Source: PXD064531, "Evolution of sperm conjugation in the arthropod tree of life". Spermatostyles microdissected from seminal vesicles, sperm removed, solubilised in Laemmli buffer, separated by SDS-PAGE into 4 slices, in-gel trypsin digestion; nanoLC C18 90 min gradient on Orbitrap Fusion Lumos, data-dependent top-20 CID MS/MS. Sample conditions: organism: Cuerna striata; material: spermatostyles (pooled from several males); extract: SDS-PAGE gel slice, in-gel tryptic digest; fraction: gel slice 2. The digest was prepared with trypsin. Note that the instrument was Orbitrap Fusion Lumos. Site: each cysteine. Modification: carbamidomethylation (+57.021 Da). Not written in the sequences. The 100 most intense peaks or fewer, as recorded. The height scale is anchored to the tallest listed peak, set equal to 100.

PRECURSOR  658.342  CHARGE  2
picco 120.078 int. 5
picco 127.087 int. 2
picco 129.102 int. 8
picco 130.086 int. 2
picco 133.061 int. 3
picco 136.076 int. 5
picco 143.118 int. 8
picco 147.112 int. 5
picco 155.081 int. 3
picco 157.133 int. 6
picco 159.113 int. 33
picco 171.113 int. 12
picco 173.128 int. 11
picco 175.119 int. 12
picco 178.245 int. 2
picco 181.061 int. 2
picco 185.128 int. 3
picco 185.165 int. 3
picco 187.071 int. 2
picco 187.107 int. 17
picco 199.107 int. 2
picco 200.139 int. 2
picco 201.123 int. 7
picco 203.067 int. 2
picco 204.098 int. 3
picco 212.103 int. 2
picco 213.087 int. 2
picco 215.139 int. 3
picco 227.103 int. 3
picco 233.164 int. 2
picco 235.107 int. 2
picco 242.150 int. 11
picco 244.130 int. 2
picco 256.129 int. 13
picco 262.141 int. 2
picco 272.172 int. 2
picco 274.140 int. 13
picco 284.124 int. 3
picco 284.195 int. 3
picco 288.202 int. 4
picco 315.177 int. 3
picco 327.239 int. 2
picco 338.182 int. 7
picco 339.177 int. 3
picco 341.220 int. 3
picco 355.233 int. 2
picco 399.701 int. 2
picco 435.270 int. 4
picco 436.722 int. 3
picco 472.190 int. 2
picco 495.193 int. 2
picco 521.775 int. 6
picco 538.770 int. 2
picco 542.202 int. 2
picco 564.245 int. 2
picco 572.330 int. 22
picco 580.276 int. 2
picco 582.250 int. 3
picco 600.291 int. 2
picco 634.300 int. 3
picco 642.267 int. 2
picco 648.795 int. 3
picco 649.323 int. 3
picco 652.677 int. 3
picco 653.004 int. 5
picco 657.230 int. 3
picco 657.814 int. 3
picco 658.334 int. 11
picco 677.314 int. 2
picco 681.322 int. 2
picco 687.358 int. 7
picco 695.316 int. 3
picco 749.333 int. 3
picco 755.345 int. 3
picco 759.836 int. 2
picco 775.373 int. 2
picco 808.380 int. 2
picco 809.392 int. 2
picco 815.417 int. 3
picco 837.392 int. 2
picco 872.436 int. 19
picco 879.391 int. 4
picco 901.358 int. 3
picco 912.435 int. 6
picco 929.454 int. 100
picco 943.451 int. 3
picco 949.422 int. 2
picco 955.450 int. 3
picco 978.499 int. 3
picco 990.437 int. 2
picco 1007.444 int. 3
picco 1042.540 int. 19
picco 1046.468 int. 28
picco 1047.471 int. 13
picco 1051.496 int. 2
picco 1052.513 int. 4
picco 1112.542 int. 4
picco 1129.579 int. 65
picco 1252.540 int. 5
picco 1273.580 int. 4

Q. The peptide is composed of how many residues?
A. It contains 12 residues.

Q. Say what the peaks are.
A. 143.118 internal-LG-CO; 159.113 a_2; 171.113 internal-LG; 173.128 internal-SL-CO; 175.119 y_1; 187.107 b_2; 201.123 internal-SL; 256.129 b_3-H2O; 274.140 b_3; 288.202 y_2; 399.701 y_6-NH3++; 435.270 y_3; 436.722 y_7++; 521.775 y_9++; 572.330 y_4; 687.358 y_5; 815.417 y_6; 872.436 y_7; 912.435 y_8-NH3; 929.454 y_8; 1042.540 y_9; 1112.542 y_10-NH3; 1129.579 y_10

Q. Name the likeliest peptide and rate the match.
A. SVSLGGQDHFLR
ID confidence: 0.99

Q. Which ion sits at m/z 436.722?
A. The ion observed at m/z 436.722 is y_7++. It represents the last 7 residues (GQDHFLR), charge 2+.